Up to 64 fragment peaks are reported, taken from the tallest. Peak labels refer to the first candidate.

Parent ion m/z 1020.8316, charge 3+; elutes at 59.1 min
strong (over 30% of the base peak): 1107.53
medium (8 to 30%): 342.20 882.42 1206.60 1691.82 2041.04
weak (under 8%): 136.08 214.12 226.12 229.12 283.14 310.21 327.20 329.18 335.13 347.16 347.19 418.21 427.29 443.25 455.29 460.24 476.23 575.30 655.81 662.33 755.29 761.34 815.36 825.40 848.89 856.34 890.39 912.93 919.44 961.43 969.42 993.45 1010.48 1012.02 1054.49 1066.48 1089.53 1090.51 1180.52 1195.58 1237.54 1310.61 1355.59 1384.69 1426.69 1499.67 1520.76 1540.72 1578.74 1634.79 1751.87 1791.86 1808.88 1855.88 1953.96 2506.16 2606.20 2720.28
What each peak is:
  136.08 Y immonium
  226.12 int. PQ
  229.12 b2
  283.14 int. PQG
  329.18 y3-H2O
  335.13 int. NGY
  342.20 b3
  347.19 y3
  427.29 a4
  443.25 int. DIIT
  455.29 b4
  476.23 y4
  575.30 y5
  655.81 b12(2+)
  662.33 y6
  825.40 y7
  882.42 y8
  919.44 b17-NH3(2+)
  993.45 y9-NH3
  1010.48 y9
  1089.53 y10-H2O
  1090.51 y10-NH3
  1107.53 y10
  1206.60 y11
  1310.61 b12
  1426.69 y13
  1520.76 b14
  1540.72 y14
  1634.79 b15
  1691.82 b16
  1953.96 b18
  2606.20 y24
Plausible peptides:
1) IDIITDQTSAHDPLNGYVPQGYSVEEAK | 99%
PTMs: none
Theoretical neutral mass: 3059.4724 Da
Mass error: +0.2 ppm
Backbone bonds with an ion: 16 of 27
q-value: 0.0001
From protein: Urocanate hydratase (hutU, Q931G1)
Position in protein: 250-277
Order not fixed by the main ion series: I1-D2, T5-D12, P13-L14, E26-K28

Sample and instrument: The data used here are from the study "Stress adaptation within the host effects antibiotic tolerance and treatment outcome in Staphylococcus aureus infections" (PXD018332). The sample comes from Staphylococcus aureus. The sample: extract: insoluble protein fraction, trypsin digest. enzyme=trypsin. Measurements were performed with Q Exactive as the instrument.